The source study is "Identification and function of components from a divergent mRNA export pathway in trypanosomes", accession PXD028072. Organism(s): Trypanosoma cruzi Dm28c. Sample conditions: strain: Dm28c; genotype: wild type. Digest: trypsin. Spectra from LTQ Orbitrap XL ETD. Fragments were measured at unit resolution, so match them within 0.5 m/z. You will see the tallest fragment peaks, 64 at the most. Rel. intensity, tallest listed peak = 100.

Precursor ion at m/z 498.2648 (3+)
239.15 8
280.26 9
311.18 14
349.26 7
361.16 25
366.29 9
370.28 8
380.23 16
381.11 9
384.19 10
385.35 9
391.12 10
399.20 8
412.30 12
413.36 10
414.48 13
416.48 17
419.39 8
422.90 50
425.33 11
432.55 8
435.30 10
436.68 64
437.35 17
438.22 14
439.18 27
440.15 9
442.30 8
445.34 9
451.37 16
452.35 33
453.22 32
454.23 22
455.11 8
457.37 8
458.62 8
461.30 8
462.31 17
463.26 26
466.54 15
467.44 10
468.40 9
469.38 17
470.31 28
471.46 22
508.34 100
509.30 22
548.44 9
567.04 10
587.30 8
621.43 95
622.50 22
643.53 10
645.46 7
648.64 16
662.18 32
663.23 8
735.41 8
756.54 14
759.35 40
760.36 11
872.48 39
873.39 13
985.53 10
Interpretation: FGDVENPLLFSVR (confident, 99%)
Mods: none | Chemical formula: C69H105N17O20 | Intensity explained: 47% | Bonds covered: 7 of 12 | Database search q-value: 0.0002 | Protein: pyruvate, phosphate dikinase (TCDM_00696, V5BBD4) | Species: Trypanosoma cruzi | Observed mass: 1491.773 Da | Residues whose order the peaks leave open: F1-D3, E5-N6, S11-R13
Peaks accounted for:
* 361.16 = y3
* 508.34 = y4
* 621.43 = y5
* 311.18 = y5^2
* 416.48 = y7^2
* 587.30 = y10^2
* 419.39 = b4
* 662.18 = b6
* 759.35 = b7
* 380.23 = b7^2
* 872.48 = b8
* 436.68 = b8^2
* 985.53 = b9
* 567.04 = b10^2
* 509.30 = y4 isotope
* 622.50 = y5 isotope
* 663.23 = b6 isotope
* 760.36 = b7 isotope
* 873.39 = b8 isotope